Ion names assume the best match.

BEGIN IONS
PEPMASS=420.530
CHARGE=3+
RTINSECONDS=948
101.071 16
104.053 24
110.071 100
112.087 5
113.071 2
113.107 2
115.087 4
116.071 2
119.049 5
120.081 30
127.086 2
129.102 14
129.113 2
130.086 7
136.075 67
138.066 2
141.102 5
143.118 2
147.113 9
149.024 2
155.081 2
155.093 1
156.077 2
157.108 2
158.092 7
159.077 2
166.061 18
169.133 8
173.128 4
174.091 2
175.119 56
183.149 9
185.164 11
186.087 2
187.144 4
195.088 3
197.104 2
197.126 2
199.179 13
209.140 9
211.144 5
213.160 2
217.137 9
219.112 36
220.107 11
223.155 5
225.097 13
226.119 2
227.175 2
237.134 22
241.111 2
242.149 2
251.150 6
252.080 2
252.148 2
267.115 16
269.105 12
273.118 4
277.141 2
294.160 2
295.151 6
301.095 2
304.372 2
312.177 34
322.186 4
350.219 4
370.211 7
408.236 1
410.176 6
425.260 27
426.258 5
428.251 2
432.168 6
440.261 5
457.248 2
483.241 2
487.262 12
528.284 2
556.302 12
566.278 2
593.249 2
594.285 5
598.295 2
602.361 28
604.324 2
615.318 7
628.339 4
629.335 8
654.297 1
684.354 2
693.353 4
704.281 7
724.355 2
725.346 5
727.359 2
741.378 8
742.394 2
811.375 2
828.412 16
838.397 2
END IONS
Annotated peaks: y1 (175.119), y2 (312.177), y3 (425.260), y4 (556.302), y5 (684.354), y6 (741.378), y7 (828.412), y8++ (483.241), b3 (432.168), b6 (704.281), y1-H2O (157.108), y1-NH3 (158.092), y2-NH3 (295.151), y3-NH3 (408.236), y6-NH3 (724.355), a2 (267.115), int(GQ) (186.087), int(HS-CO) (197.104), int(LH-CO) (223.155), int(HS) (225.097), int(MH-CO) (241.111), int(LH) (251.150), int(MH) (269.105), int(SGQ) (273.118), int(HSGQ) (410.176), immonium Q (101.071), immonium M (104.053), immonium H (110.071), immonium R-NH3 (112.087), immonium R (129.113), immonium Y (136.075)
First choice: YMHSGQMLHR, almost certain
Modifications: none | Molecular formula: C53H82N18O14S2 | Theoretical neutral mass: 1258.5699 Da | Intensity explained: 54% | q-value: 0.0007 | Order not shown by the fragments: Y1-M2

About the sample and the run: Species sampled: Prorocentrum donghaiense. Recorded for this sample: material: cells (field phytoplankton); setting: coastal sea, dinoflagellate bloom area; extract: tryptic peptides, high-pH reversed-phase fraction. Digestion protease: trypsin. Instrument: Q Exactive HF; fragmentation: HCD.